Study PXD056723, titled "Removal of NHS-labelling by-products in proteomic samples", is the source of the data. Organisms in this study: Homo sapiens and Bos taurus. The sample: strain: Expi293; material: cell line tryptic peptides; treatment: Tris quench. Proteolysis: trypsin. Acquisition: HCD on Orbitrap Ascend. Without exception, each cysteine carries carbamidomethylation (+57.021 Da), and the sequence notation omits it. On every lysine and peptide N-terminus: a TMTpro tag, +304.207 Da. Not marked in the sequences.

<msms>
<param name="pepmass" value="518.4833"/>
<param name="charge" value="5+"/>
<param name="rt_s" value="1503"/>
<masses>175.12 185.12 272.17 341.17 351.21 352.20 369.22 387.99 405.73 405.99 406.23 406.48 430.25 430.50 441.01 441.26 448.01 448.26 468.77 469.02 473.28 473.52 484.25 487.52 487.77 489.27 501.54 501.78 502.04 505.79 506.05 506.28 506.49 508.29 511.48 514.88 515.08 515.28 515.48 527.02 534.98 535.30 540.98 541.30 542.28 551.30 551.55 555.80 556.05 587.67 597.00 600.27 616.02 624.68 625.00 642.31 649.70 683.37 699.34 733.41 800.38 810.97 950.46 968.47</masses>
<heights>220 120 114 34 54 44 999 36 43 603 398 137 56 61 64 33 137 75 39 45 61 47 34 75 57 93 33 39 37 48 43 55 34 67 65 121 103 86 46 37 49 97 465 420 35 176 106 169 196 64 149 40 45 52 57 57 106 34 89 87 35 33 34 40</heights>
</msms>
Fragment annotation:
175.12: y1
272.17: y2
369.22: y3
185.12: y3++
484.25: y4
642.31: y6
699.34: y7
800.38: y8
968.47: y10
810.97: b8++
540.98: b8+++
597.00: b10+++
649.70: b12+++
683.37: b13+++
351.21: y3-H2O
352.20: y3-NH3
341.17: y7-H2O++
950.46: y10-H2O
514.88: prec-H2O^5
515.08: prec-NH3^5
515.28: prec-NH3^5 iso1
515.48: prec-NH3^5 iso2
Ranking:
* TRRPKEEDPATGTGDPPR (99%)
Formula: C97[13C]14H184N30[15N]4O36; Calculated monoisotopic mass: 2587.3964 Da; Mass error: -6.3 ppm; Matched intensity: 42%; Bonds covered: 9 of 17; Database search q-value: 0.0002; Taxon: Homo sapiens